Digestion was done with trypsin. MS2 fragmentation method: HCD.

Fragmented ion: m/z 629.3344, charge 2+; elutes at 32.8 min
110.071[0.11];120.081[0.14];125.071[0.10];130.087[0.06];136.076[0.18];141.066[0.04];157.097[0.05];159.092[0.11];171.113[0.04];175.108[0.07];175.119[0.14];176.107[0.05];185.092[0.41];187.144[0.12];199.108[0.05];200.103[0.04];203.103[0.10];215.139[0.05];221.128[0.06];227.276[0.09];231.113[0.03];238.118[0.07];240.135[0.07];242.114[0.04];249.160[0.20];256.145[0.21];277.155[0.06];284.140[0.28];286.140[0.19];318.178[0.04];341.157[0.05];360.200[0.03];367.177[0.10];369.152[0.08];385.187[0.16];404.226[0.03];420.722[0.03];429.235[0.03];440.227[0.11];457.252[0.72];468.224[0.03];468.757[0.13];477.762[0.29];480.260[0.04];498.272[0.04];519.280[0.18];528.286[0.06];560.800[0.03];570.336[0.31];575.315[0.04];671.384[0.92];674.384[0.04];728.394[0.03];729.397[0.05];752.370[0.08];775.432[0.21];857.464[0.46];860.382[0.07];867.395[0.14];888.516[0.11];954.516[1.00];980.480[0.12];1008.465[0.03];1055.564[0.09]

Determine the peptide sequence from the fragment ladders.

The precursor, m/z 629.3344 with charge state 2+, has neutral mass 1256.654 Da.

Stepping through the y ions from the C-terminus, beginning from water plus a proton (19.018):
y1 175.119: +156.101 = R
y3 360.200: +185.081 = a gap that fits A + N, or G + Q (order open)
y4 457.252: +97.052 = P
y5 570.336: +113.084 = L/I
y6 671.384: +101.048 = T
y7 857.464: +186.080 = W
y8 954.516: +97.052 = P
y9 1055.564: +101.048 = T
MH+ exceeds the last y ion by 202.10, corresponding to a gap that fits A + M, or C + V, or T + T (order open)

Result: <gap 202.10>TPWTLP<gap 185.081>R, incomplete where a mass is shown. L stands for leucine or isoleucine, which have the same mass.

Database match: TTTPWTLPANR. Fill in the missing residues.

- TT: calculated 202.095, observed 202.10
- AN: calculated 185.080, observed 185.081
Total: 1256.651 Da calculated, 1256.654 Da from the precursor.

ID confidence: 99%
Peak labels: {"y8": 954.516, "y6": 671.384, "y4": 457.252, "y7": 857.464, "b2-H2O": 185.092, "y5": 570.336, "y8^2": 477.762, "internal-PW": 284.140, "internal-PW-CO": 256.145, "b3-H2O": 286.140, "y9-H2O^2": 519.280, "internal-TPW": 385.187, "y1": 175.119, "y8-H2O^2": 468.757, "internal-TL-CO": 187.144, "immonium W": 159.092, "y4-NH3": 440.227, "internal-TPW-H2O": 367.177, "b2": 203.103, "y9": 1055.564, "a2": 175.108, "y9^2": 528.286, "y5-NH3^2": 277.155, "internal-TL": 215.139, "internal-TP": 199.108, "internal-TP-CO": 171.113, "internal-PWTL": 498.272, "y7-NH3^2": 420.722, "y7^2": 429.235, "y3": 360.200}